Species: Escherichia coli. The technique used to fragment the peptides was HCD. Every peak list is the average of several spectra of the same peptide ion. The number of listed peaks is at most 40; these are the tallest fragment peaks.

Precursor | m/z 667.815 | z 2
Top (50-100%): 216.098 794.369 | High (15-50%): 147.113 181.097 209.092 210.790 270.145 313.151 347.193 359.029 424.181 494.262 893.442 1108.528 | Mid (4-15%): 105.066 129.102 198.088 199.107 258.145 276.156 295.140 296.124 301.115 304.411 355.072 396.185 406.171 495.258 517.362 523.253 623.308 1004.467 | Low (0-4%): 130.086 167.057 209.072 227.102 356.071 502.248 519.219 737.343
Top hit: EPSQVGNEFAEK
Confidence: confident
Protein: NAD-dependent protein deacylase (cobB, P75960); Residues: 242-253; Taxon: Escherichia coli; Stretches of unproven order: E1-P2, S3-Q4
Peak identities: [(147.11, "y1"), (276.16, "y2"), (347.19, "y3"), (494.26, "y4"), (623.31, "y5"), (737.34, "y6"), (794.37, "y7"), (893.44, "y8"), (1108.53, "y10"), (227.10, "b2"), (129.10, "y1-H2O"), (130.09, "y1-NH3"), (258.15, "y2-H2O"), (1004.47, "y9-NH3"), (502.25, "y9-H2O^2+"), (209.09, "b2-H2O"), (296.12, "b3-H2O"), (424.18, "b4-H2O"), (523.25, "b5-H2O"), (199.11, "a2"), (198.09, "internal SQ-H2O"), (216.10, "internal SQ"), (295.14, "internal PSQ-H2O"), (301.12, "internal GNE"), (313.15, "internal PSQ"), (495.26, "y4 isotope")]